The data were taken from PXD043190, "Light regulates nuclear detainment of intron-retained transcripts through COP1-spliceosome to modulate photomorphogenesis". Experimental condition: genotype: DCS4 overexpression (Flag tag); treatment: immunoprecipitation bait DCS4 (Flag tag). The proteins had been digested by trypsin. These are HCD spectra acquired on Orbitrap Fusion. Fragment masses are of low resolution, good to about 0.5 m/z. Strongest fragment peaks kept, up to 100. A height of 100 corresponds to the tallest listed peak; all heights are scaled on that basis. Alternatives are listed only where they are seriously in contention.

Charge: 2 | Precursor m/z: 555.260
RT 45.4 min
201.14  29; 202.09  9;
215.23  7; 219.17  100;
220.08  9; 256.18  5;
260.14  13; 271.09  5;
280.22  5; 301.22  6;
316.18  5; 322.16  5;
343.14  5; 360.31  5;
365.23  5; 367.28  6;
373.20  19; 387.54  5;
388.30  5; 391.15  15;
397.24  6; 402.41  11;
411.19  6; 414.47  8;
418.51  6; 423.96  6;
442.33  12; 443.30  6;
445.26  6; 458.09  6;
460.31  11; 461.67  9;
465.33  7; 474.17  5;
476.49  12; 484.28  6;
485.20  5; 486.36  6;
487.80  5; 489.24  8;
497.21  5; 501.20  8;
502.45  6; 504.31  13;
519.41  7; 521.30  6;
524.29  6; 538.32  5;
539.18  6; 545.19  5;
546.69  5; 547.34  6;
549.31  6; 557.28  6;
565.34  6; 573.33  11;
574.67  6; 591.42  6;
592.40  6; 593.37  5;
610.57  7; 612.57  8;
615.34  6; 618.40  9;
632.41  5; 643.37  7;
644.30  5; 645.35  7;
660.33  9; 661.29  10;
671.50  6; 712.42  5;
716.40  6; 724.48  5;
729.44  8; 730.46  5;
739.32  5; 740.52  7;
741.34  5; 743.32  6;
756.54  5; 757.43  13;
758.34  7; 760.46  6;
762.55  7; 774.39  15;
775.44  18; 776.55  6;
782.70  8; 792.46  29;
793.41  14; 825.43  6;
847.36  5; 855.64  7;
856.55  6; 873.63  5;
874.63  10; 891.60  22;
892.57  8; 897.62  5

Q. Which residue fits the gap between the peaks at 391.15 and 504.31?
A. The interval measures 113.16 and matches leucine or isoleucine (L/I), residue mass 113.08.

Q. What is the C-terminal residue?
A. V, valine.

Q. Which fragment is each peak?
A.
519.41 → y5
391.15 → b4
504.31 → b5
591.42 → b6
792.46 → b8
373.20 → b4-H2O
486.36 → b5-H2O
573.33 → b6-H2O
660.33 → b7-H2O
774.39 → b8-H2O
775.44 → b8-NH3
201.14 → b2-H2O or y2-H2O
219.17 → b2 or y2
891.60 → y9 or b9
776.55 → b8-NH3 M+1
793.41 → b8 M+1

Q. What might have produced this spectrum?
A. MSGDLSSNVTV [0.99]

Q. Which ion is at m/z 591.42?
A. At m/z 591.42 the ion is b6, which denotes the first 6 residues (MSGDLS), charge 1+.

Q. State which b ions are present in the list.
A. b4, b5, b6 and b8.

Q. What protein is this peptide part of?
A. Keratin, type II cytoskeletal 2 epidermal (KRT2, P35908, Homo sapiens), residues 491 to 501.